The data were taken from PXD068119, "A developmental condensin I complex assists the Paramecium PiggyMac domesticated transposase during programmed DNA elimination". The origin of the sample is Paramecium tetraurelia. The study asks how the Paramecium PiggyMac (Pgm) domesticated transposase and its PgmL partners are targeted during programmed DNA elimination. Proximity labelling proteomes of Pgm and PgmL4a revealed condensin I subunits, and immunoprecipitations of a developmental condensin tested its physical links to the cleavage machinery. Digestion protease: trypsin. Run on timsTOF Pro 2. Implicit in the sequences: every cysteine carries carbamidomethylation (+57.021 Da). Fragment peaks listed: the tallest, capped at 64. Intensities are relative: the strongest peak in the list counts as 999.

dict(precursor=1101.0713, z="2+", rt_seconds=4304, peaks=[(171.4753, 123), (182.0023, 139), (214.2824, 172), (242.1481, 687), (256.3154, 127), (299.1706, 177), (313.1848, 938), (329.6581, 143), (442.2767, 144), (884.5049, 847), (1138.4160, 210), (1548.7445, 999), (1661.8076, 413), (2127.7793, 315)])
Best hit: IQAVQINEEYEPLEEGLVK [0.90]
PTMs: none; Elemental formula: C98H157N23O34; Calculated monoisotopic mass: 2200.1263 Da; Mass error: +0.8 ppm; Share of listed intensity explained: 75%; Protein's organism: Paramecium tetraurelia; Observed mass: 2200.128 Da
Labelled peaks: b(2) 242.1481; int(QAV) 299.1706; b(3) 313.1848; y(8) 884.5049; y(13) 1548.7445; y(14) 1661.8076